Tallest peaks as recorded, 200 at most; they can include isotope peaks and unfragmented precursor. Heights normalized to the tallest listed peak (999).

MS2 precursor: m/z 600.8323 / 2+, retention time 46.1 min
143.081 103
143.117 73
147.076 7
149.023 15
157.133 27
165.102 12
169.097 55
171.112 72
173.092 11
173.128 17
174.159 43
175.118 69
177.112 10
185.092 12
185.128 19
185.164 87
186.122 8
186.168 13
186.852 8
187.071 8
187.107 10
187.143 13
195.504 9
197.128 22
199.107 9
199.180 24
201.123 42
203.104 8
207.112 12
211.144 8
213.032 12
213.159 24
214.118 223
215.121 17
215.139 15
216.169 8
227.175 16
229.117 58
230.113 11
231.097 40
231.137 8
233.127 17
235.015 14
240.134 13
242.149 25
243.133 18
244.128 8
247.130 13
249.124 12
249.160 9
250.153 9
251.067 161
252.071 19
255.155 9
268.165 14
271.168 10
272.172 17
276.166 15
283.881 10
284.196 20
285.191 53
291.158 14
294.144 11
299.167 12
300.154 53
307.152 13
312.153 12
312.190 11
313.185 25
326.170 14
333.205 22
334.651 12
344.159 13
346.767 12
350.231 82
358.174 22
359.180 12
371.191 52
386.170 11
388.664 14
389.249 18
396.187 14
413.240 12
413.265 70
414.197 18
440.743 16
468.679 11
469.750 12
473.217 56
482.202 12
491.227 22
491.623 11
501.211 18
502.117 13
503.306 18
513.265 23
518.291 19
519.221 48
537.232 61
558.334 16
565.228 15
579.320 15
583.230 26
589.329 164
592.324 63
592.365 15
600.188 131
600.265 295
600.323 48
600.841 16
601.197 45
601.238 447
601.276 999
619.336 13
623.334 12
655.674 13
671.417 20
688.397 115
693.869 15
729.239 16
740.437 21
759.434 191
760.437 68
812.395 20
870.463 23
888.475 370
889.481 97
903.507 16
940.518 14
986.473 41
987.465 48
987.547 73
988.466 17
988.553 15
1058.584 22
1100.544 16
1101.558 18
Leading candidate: AAAVEAVAQ[Deamidated]LTR
Probability: 99%
Could also be: none found
Calculated mass: 1199.6510 Da
Precursor error: -0.8 ppm
Backbone bonds with an ion: 10 of 11
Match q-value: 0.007
Observed mass: 1199.650 Da
Residues whose order the peaks leave open: none
Identified fragments:
888.475: y8
214.118: b3
759.434: y7
589.329: y5
688.397: y6
143.081: b2
889.481: y8 isotope
143.117: int. AV-28
987.547: y9
171.112: int. AV
175.118: y1
760.437: y7 isotope
229.117: int. VE
285.191: a4
300.154: int. AVE
371.191: int. AAVE
201.123: int. VE-28
313.185: b4
242.149: int. AAV
870.463: y8-18
513.265: b6
1058.584: y10
197.128: int. LT-18
518.291: y4
389.249: y3
243.133: int. Q[Deamidated]L
215.121: b3 isotope
276.166: y2
215.139: int. LT
988.553: y9 isotope
187.143: int. LT-28
413.240: int. VAQ[Deamidated]L
186.122: a3

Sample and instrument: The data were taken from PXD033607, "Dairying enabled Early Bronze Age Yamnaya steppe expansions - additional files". Conditions of this sample: organism: Homo sapiens; material: dental calculus. Proteins were digested with trypsin. Spectra were acquired by HCD fragmentation; the instrument was Q Exactive HF.